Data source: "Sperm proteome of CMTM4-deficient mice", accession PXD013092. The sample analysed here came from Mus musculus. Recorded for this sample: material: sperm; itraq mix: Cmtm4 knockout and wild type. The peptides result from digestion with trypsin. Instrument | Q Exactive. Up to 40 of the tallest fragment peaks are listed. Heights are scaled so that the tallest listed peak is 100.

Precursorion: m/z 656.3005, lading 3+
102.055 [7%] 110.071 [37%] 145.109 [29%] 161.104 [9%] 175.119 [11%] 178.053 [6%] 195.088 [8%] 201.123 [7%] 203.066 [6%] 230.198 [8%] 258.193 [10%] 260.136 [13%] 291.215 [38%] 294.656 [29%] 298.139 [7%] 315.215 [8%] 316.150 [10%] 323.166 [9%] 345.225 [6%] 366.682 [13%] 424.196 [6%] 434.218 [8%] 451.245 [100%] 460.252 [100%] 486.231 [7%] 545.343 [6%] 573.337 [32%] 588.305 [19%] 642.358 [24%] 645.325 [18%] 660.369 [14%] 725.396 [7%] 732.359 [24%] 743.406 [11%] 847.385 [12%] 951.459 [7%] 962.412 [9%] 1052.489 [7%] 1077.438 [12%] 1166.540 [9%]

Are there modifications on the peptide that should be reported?
Yes, as follows: an iTRAQ 4-plex tag on the N-terminus, carbamidomethylation on C14 and an iTRAQ 4-plex tag on K15.

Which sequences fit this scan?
{"(itraq4)-LSDLSTEDDDSGHC(cam)K(itraq4)": "99%"}

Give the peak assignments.
102.055 is imm. E; 110.071 is imm. H; 145.109 is intact tag; 195.088 is int. GH; 201.123 is int. LS; 203.066 is int. SD; 230.198 is a1; 258.193 is b1; 291.215 is y1; 294.656 is y3^2+; 298.139 is int. SDL-H2O; 316.150 is int. SDL; 323.166 is y4^2+; 345.225 is b2; 366.682 is y5^2+; 424.196 is y6^2+; 434.218 is y2-NH3; 451.245 is y2; 460.252 is b3; 545.343 is a4; 573.337 is b4; 588.305 is y3; 642.358 is b5-H2O; 645.325 is y4; 660.369 is b5; 732.359 is y5; 743.406 is b6-H2O; 847.385 is y6; 962.412 is y7; 1077.438 is y8

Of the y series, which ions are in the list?
y1, y2, y3, y4, y5, y6, y7 and y8.

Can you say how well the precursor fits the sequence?
Compared with the calculated m/z (656.3016), the error amounts to -1.7 ppm.

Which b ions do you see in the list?
b1, b2, b3, b4 and b5.